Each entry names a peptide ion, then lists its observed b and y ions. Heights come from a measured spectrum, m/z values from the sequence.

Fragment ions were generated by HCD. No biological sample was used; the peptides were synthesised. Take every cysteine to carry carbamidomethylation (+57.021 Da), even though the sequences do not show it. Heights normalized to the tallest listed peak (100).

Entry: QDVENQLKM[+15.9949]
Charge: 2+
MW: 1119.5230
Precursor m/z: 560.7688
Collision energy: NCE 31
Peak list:
166.053 = 69 <y1+>, 244.093 = 53 <b2+>, 294.148 = 100 <y2+>, 343.161 = 24 <b3+>, 389.692 = 2 <y6++>
407.232 = 43 <y3+>, 439.226 = 4 <y7++>, 472.204 = 5 <b4+>, 478.246 = 3 <b8++>, 535.291 = 15 <y4+>
586.247 = 10 <b5+>, 649.334 = 47 <y5+>, 778.376 = 42 <y6+>, 827.389 = 4 <b7+>, 877.445 = 26 <y7+>
955.484 = 1 <b8+>, 992.472 = 11 <y8+>

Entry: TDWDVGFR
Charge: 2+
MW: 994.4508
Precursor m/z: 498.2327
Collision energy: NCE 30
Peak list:
175.119 = 18 <y1+>, 217.082 = 56 <b2+>, 322.187 = 5 <y2+>, 379.209 = 51 <y3+>, 390.195 = 13 <y6++>
403.161 = 5 <b3+>, 478.277 = 58 <y4+>, 518.188 = 8 <b4+>, 593.304 = 82 <y5+>, 779.383 = 100 <y6+>
894.410 = 21 <y7+>

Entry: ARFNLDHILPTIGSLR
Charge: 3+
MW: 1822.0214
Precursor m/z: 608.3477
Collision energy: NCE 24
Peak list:
175.119 = 2 <y1+>, 372.224 = 20 <y7++>, 375.235 = 1 <y3+>, 427.717 = 66 <b7++>, 432.257 = 5 <y4+>
484.259 = 83 <b8++>, 540.801 = 88 <b9++>, 545.341 = 3 <y5+>, 553.838 = 4 <y10++>, 589.327 = 3 <b10++>
602.341 = 20 <b5+>, 639.851 = 2 <b11++>, 646.388 = 4 <y6+>, 696.393 = 1 <b12++>, 717.368 = 10 <b6+>
724.904 = 1 <b13++>, 743.441 = 100 <y7+>, 768.420 = 1 <b14++>, 798.449 = 1 <y14++>, 824.962 = 1 <b15++>
854.427 = 14 <b7+>, 856.525 = 32 <y8+>, 876.499 = 1 <y15++>, 967.511 = 4 <b8+>, 969.609 = 5 <y9+>
1080.595 = 6 <b9+>

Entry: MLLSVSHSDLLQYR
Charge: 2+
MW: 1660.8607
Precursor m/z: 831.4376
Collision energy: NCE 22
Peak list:
175.119 = 18 <y1+>, 245.132 = 22 <b2+>, 338.182 = 15 <y2+>, 358.216 = 14 <b3+>, 445.248 = 9 <b4+>
466.241 = 9 <y3+>, 544.316 = 8 <b5+>, 579.325 = 9 <y4+>, 609.317 = 8 <y10++>, 631.348 = 8 <b6+>
652.833 = 67 <y11++>, 692.409 = 31 <y5+>, 709.375 = 88 <y12++>, 765.917 = 7 <y13++>, 768.407 = 19 <b7+>
807.436 = 19 <y6+>, 855.439 = 6 <b8+>, 894.468 = 52 <y7+>, 970.466 = 24 <b9+>, 1031.527 = 52 <y8+>
1083.550 = 8 <b10+>, 1118.559 = 100 <y9+>, 1196.634 = 17 <b11+>, 1217.627 = 20 <y10+>, 1304.659 = 21 <y11+>
1324.693 = 6 <b12+>, 1417.743 = 7 <y12+>